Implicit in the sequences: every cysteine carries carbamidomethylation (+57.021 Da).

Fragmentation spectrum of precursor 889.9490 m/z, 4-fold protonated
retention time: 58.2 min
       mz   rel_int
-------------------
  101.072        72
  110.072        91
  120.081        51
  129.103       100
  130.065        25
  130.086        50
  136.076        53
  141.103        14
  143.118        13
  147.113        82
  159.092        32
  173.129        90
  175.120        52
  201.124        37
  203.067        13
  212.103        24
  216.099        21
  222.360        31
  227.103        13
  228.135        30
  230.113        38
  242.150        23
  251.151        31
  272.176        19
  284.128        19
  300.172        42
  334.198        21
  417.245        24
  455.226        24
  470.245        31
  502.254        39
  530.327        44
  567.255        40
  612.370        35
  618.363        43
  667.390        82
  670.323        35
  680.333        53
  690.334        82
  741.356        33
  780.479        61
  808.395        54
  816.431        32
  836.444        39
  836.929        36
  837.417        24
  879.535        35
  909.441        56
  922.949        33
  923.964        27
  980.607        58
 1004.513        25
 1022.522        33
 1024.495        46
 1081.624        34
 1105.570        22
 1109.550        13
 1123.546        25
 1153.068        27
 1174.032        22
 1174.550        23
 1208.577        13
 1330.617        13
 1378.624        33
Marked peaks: 101.072 [imm Q]; 110.072 [imm H]; 129.103 [y1-H2O]; 130.086 [y1-NH3]; 147.113 [y1]; 159.092 [imm W]; 201.124 [y2-NH3]; 203.067 [b2]; 212.103 [QT-H2O internal]; 216.099 [QS internal]; 228.135 [VQ internal]; 230.113 [QT internal]; 242.150 [LQ internal]; 251.151 [HL internal]; 284.128 [b5++]; 334.198 [y6++]; 417.245 [y4]; 455.226 [b8++]; 530.327 [y5]; 567.255 [b5]; 667.390 [y6]; 680.333 [b6]; 780.479 [y7]; 808.395 [b7]; 879.535 [y8]; 909.441 [b8]; 923.964 [y16++]; 980.607 [y9]; 1004.513 [b9-H2O]; 1022.522 [b9]; 1081.624 [y10]; 1105.570 [b10-H2O]; 1109.550 [y20++]; 1153.068 [y21++]; 1174.032 [b21++]; 1208.577 [y22-NH3++]; 1330.617 [b24-NH3++]
Suggested sequence: DSVQHLQTLTQSGADQHEAWNQTTVIHLQAAK at M+1
Reliability: 90%
Modifications: none
Molecular formula: C152H239N47O52
Monoisotopic mass: 3554.7502 Da
Matched intensity: 59%
Protein: Peroxisomal acyl-coenzyme A oxidase 2 (ACOX2, Q99424)
Location: 513-544
Taxon: Homo sapiens
Observed mass: 3555.767 Da (M+1 peak)

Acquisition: Species sampled: Homo sapiens. Conditions of this sample: material: liver tissue; method: LC-MS/MS, Q Exactive HF. Peptides were generated by digestion with trypsin. Dissociation method: HCD.